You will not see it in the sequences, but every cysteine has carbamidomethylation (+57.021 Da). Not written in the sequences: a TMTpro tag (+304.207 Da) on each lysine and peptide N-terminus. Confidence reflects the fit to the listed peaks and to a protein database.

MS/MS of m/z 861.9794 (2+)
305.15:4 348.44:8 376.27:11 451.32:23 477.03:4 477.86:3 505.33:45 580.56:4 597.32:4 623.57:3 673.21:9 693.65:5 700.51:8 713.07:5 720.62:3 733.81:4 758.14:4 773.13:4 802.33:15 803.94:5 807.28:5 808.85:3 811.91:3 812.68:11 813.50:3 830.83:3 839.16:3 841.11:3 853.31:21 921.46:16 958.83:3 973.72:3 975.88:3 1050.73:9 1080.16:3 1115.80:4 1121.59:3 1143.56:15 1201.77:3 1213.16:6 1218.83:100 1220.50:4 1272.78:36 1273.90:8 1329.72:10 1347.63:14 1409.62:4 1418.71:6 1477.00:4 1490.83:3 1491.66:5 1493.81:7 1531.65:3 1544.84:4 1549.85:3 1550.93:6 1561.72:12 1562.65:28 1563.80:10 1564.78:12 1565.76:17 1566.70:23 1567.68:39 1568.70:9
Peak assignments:
m/z 451.32: y1+
m/z 580.56: y2+
m/z 693.65: y3+
m/z 921.46: y5+
m/z 1050.73: y6+
m/z 1121.59: y7+
m/z 1218.83: y8+
m/z 1347.63: y9+
m/z 376.27: b1+
m/z 505.33: b2+
m/z 673.21: b4+
m/z 802.33: b5+
m/z 1143.56: b8+
m/z 1272.78: b9+
m/z 1201.77: y8-NH3+
m/z 1329.72: y9-H2O+
m/z 348.44: a1+
m/z 853.31: prec-H2O++
m/z 1273.90: b9+ iso1
Ranking:
  AEPAENNLEK, secure, 99%
PTMs: only the fixed ones
Chemical formula: C62[13C]14H125N15[15N]4O25
Calculated monoisotopic mass: 1721.9445 Da
Error: -0.2 ppm
Matched intensity: 54%
Cleavages seen: 8 of 9
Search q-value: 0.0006
From protein: Aquaporin-9 (Aqp9, Q9JJJ3)
Protein positions: 279-288
Species: Mus musculus
Observed mass: 1721.944 Da

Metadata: Origin (species): Mus musculus. Conditions of this sample: material: liver; mixed channels: liver from 8 mouse strains (129S1/SvImJ, A/J, C57BL/6J, CAST/EiJ, NOD/ShiLtJ, NZO/HlLtJ, PWK/PhJ, WSB/EiJ). Digestion of the proteins employed trypsin. Mass spectrometer Orbitrap Eclipse, fragmentation CID. MS2 resolution: low (0.5 m/z tolerance).